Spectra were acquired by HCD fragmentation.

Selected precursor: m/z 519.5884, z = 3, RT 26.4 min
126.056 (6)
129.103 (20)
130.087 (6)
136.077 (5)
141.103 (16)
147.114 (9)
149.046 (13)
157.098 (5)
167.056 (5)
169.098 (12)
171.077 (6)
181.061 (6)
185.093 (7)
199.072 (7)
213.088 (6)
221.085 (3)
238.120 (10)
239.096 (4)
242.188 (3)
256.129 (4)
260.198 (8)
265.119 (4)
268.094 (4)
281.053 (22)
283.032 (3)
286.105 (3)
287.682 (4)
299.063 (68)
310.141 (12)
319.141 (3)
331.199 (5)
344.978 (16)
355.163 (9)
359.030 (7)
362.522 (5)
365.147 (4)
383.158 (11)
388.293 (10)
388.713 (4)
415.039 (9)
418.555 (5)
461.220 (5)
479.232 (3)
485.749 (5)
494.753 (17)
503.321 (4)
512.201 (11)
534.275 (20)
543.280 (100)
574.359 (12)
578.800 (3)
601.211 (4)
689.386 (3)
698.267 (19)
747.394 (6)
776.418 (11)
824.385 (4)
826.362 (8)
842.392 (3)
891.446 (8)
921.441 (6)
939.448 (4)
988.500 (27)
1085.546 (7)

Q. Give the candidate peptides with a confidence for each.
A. ESSPAPPDSDADKLK
Reliability: confident

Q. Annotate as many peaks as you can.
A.
ion	m/z
y_1-H2O	129.103
y_1-NH3	130.087
int(PA-CO)	141.103
y_1	147.114
int(SP-CO)	157.098
int(PA)	169.098
int(SP)	185.093
b_2-H2O	199.072
int(PD)	213.088
int(SPA-H2O)	238.120
y_2-H2O	242.188
int(SPA)	256.129
y_2	260.198
b_3-H2O	286.105
y_5²⁺	287.682
int(PPD)	310.141
b_4-H2O	383.158
y_3	388.293
y_7²⁺	388.713
y_12³⁺	418.555
y_9-H2O²⁺	485.749
y_9²⁺	494.753
y_4	503.321
int(PPDSD)	512.201
y_10-H2O²⁺	534.275
y_10²⁺	543.280
y_5	574.359
y_11²⁺	578.800
int(PDSDAD)	601.211
y_6	689.386
y_7	776.418
y_8	891.446
y_9	988.500
y_10	1085.546